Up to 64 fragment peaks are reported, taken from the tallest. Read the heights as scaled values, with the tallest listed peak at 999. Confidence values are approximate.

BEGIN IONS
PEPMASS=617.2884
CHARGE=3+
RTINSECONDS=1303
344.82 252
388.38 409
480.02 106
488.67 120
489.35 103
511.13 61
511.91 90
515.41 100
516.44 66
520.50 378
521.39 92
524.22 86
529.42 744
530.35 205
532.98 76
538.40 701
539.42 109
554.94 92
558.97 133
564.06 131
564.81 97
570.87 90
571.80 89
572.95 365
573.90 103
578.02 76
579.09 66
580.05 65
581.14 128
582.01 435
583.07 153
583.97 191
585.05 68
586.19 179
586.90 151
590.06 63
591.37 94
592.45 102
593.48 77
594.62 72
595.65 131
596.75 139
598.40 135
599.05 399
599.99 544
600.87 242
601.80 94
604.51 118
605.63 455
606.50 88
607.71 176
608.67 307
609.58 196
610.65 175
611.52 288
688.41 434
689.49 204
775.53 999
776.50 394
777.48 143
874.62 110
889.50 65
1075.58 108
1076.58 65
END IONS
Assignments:
| m/z | ion |
|---|---|
| 591.37 | y5 |
| 688.41 | y6 +P |
| 344.82 | y6++ |
| 775.53 | y7 +S |
| 874.62 | y8 +V |
| 595.65 | y11++ +NN(+0.98)S |
| 889.50 | b8 |
| 488.67 | b9++ +S |
| 1075.58 | b10 +V |
| 538.40 | b10++ |
| 582.01 | b11++ +S |
| 529.42 | b10-H2O++ |
| 572.95 | b11-H2O++ |
| 611.52 | prec-H2O+++ |
| 689.49 | y6 isotope |
| 776.50 | y7 isotope |
Ranked matches:
1. ERESSANN(+0.98)SVSPSESLR (45%)
2. ERESSAN(+0.98)NSVSPSESLR (40%)
Same sequence; the site is what is uncertain.
Species: Homo sapiens
Neutral mass: 1848.843 Da

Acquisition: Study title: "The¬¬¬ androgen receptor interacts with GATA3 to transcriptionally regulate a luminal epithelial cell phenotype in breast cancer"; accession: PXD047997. The material is from Homo sapiens. The sample: material: breast cancer cell line chromatin; extract: chromatin immunoprecipitation (RIME). The protease here was trypsin. For these measurements the instrument was LTQ Orbitrap Velos and fragmentation was done by CID. Fragment tolerance: 0.5 m/z.